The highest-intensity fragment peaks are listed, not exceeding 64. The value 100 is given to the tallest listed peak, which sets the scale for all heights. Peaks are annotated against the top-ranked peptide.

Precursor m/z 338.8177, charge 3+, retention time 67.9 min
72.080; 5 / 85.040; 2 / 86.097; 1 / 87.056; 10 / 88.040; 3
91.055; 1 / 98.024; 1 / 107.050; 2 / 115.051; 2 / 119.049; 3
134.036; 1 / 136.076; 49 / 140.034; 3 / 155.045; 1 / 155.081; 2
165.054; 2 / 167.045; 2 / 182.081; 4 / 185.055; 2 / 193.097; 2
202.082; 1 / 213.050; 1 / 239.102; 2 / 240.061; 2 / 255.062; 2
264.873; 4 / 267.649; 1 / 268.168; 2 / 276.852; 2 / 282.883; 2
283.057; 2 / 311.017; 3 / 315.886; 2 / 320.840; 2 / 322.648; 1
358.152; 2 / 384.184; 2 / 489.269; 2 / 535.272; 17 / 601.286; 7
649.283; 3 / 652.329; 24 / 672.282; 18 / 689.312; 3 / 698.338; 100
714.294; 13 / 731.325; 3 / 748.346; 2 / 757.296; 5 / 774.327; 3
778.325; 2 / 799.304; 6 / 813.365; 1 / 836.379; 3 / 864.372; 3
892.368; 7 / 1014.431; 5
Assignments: 182.081: y1 +Y; 384.184: y3 +TT; 698.338: y6 +SNL; 813.365: y7 +D; 202.082: b2 +NS; 185.055: b2-NH3; 714.294: b7-H2O; 87.056: a1; 86.097: imm L/I; 88.040: imm D; 136.076: imm Y
Best candidate: NSDSNLTTY, moderate
Precursor neutral mass: 1013.431 Da

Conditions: Material from Homo sapiens was analysed. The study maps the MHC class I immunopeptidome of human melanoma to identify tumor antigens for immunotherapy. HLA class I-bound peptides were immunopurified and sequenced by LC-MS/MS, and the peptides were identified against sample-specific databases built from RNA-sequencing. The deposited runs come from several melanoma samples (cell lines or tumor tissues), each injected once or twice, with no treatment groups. Conditions of this sample: extract: MHC class I immunoprecipitated peptides. Data were acquired on peptides that had not been treated with a protease. The mass spectrometer was orbitrap.